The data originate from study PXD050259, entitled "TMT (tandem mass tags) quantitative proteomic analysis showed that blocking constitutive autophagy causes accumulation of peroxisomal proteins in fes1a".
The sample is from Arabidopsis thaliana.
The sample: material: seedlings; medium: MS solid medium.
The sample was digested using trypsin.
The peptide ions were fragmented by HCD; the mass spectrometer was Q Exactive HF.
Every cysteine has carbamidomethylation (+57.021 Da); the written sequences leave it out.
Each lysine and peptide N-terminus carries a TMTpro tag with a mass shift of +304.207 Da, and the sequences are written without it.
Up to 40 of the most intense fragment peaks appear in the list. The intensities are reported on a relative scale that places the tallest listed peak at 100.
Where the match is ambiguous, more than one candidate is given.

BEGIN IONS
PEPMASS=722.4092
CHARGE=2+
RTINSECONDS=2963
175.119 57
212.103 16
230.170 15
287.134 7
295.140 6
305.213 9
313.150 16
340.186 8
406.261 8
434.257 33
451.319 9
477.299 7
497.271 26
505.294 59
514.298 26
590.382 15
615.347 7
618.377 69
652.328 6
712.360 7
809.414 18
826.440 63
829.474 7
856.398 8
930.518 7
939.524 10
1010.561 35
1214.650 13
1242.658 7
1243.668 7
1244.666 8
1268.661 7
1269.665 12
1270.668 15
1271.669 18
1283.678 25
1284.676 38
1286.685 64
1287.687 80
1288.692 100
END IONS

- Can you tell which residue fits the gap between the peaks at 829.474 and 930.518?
  The residue matching the gap of 101.044 is threonine (T), residue mass 101.048.

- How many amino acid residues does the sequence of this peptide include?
  It contains 10 residues.

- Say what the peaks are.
  y(1) (175.119), y(4) (514.298), y(5) (615.347), y(7) (826.440), y(8) (939.524), y(9) (1010.561), b(1) (434.257), b(2) (505.294), b(3) (618.377), b(5) (829.474), b(6) (930.518), y(2)-NH3 (287.134), y(4)-NH3 (497.271), y(6)-NH3 (712.360), y(7)-NH3 (809.414), a(1) (406.261), a(2) (477.299), a(3) (590.382), int PN (212.103), int PNT-H2O (295.140), int PNT (313.150), int PLE (340.186), int PNTPLE (652.328), cleaved tag (305.213)

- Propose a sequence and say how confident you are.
  - EAIPNTPLER (confidence 99%)